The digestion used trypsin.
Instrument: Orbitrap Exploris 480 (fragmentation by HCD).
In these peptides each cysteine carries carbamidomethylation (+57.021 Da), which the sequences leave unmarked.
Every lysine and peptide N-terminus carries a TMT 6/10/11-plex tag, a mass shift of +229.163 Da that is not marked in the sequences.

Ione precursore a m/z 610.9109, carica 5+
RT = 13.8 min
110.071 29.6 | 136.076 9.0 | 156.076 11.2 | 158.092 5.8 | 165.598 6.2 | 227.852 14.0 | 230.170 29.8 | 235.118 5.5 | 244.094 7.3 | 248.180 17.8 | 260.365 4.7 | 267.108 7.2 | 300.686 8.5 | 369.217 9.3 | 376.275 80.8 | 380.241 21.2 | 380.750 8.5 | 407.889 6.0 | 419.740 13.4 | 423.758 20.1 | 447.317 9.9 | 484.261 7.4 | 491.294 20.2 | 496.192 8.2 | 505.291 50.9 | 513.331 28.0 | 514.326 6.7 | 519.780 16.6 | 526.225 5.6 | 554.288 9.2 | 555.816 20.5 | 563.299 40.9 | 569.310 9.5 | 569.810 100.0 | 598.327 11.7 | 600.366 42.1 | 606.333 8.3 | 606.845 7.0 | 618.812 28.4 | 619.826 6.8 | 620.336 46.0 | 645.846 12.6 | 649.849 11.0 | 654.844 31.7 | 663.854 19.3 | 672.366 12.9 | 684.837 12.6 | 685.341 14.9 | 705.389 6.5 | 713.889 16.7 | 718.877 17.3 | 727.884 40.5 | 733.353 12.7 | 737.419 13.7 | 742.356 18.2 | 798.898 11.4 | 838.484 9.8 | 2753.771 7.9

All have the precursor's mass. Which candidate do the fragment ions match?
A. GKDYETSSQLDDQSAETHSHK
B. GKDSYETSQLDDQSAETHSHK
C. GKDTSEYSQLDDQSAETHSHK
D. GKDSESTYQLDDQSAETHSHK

Answer: B
A count of matched b and y ions gives 18 for A, 21 for B, 18 for C and 18 for D.

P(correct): 99%
Peak annotations: 110.071 (immonium H) | 136.076 (immonium Y) | 230.170 (cleaved tag) | 244.094 (int DQ) | 300.686 (y3^2+) | 369.217 (y4^2+) | 376.275 (y1) | 380.241 (b3^2+) | 419.740 (y5^2+) | 423.758 (b4^2+) | 484.261 (y6^2+) | 505.291 (b5^2+) | 513.331 (y2) | 519.780 (y7^2+) | 554.288 (y8-H2O^2+) | 563.299 (y8^2+) | 569.810 (b6^2+) | 600.366 (y3) | 618.812 (y9-NH3^2+) | 620.336 (b7^2+) | 654.844 (b8-H2O^2+) | 663.854 (b8^2+) | 684.837 (y10^2+) | 685.341 (y10^2+ iso1) | 718.877 (b9-H2O^2+) | 727.884 (b9^2+) | 733.353 (y11-H2O^2+) | 737.419 (y4) | 742.356 (y11^2+) | 798.898 (y12^2+) | 838.484 (y5)